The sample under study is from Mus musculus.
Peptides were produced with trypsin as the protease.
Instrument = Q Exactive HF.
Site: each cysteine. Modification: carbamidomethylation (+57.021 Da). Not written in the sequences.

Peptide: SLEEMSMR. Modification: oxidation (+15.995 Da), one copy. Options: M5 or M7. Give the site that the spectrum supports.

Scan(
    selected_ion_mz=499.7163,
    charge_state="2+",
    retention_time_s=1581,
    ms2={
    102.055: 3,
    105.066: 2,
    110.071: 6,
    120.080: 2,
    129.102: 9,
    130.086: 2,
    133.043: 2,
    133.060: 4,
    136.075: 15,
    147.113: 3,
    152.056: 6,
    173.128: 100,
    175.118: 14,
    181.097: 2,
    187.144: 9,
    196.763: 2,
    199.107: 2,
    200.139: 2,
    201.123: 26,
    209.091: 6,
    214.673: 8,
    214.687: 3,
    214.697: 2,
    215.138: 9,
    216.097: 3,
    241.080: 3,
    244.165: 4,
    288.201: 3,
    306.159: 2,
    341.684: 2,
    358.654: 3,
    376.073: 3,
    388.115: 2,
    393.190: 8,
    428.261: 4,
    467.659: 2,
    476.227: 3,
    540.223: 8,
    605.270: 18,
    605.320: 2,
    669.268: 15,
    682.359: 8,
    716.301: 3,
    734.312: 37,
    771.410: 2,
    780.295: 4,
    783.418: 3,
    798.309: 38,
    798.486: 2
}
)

Modification site M5, peptide SLEEM[Oxidation]SMR. The assignment to M5 agrees with y2 at 306.159 and y3 at 393.190, while the assignment to M7 does not.

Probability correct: 99%
Annotation:
  175.118 y1
  306.159 y2
  393.190 y3
  540.223 y4
  669.268 y5
  798.309 y6
  201.123 b2
  476.227 y4-CH4SO
  605.270 y5-CH4SO
  734.312 y6-CH4SO
  780.295 y6-H2O
  173.128 a2
  102.055 E immonium